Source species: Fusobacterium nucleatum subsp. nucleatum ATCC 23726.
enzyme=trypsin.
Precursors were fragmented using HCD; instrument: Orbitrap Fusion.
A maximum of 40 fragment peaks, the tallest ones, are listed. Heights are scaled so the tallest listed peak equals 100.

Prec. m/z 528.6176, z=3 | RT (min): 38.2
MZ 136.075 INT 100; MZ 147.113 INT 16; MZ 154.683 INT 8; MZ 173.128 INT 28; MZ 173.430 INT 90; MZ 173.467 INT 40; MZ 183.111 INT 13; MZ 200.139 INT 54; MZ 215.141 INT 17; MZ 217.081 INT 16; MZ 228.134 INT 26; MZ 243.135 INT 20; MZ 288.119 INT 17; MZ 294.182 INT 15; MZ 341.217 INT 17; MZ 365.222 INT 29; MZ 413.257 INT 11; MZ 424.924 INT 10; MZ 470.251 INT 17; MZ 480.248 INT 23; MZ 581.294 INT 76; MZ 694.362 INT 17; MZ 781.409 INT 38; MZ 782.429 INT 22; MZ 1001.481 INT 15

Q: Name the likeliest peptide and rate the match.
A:
1) NLIELGYSITDAFK (confident, 99%)

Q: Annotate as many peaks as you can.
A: {"136.075": "imm Y", "147.113": "y1", "183.111": "y3(2+)", "200.139": "a2", "215.141": "int(IT)", "217.081": "int(TD)", "228.134": "b2", "243.135": "int(IE)", "288.119": "int(TDA)", "294.182": "y2", "341.217": "b3", "365.222": "y3", "480.248": "y4", "581.294": "y5", "781.409": "y7", "1001.481": "y9"}

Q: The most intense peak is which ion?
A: m/z 136.075: imm Y, the immonium ion of tyrosine.

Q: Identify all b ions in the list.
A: b2 and b3.

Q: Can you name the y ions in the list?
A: y1, y2, y3, y4, y5, y7 and y9.

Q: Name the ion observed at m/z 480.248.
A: Ion y4 is the peak at m/z 480.248: the last 4 residues (DAFK), charge 1+.